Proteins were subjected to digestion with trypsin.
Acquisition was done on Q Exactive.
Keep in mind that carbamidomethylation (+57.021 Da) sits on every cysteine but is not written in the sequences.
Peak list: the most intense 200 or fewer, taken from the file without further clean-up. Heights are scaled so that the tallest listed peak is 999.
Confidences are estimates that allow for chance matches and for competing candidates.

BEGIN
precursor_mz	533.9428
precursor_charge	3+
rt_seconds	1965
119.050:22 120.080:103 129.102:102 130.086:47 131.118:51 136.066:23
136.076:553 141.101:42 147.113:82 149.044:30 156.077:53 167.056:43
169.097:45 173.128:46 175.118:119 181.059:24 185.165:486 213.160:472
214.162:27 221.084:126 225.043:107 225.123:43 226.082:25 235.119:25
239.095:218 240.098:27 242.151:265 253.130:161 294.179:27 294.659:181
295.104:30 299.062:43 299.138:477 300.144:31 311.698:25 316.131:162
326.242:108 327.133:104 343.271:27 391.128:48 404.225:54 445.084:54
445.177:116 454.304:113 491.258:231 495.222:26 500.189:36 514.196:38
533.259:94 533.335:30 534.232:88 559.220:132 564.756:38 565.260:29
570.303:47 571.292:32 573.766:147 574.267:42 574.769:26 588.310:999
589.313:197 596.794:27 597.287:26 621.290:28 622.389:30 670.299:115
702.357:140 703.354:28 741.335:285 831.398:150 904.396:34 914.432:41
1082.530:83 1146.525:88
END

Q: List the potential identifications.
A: VLLQPAM[Oxidation]ENPSQTR
P(correct): 99%

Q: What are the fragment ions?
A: 141.101: internal-PA-CO, 169.097: internal-PA, 175.118: y(1), 185.165: a(2), 213.160: b(2), 214.162: b(2) iso1, 242.151: internal-LQ, 294.659: y(5) 2+, 316.131: internal-PAM[Oxidation], 326.242: b(3), 391.128: internal-M[Oxidation]EN, 404.225: y(3), 445.177: internal-PAM[Oxidation]E, 454.304: b(4), 491.258: y(4), 559.220: internal-PAM[Oxidation]EN, 564.756: y(10)-H2O 2+, 565.260: y(10)-H2O 2+ iso1, 570.303: y(5)-H2O, 571.292: y(5)-NH3, 573.766: y(10) 2+, 574.267: y(10) 2+ iso1, 574.769: y(10) 2+ iso2, 588.310: y(5), 589.313: y(5) iso1, 622.389: b(6), 702.357: y(6), 703.354: y(6) iso1, 831.398: y(7), 914.432: y(8)-CH4SO, 1082.530: y(10)-CH4SO, 1146.525: y(10)

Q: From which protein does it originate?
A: Transcobalamin-2 (TCN2, A0A8C0TJF2), residues 319 to 332.

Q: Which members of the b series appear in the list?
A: b2, b3, b4 and b6.

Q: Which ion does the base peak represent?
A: It is y(5) at m/z 588.310: the last 5 residues (PSQTR), charge 1+.

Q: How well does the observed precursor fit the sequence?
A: That is an error of -1.3 ppm, since the calculated m/z is 533.9435.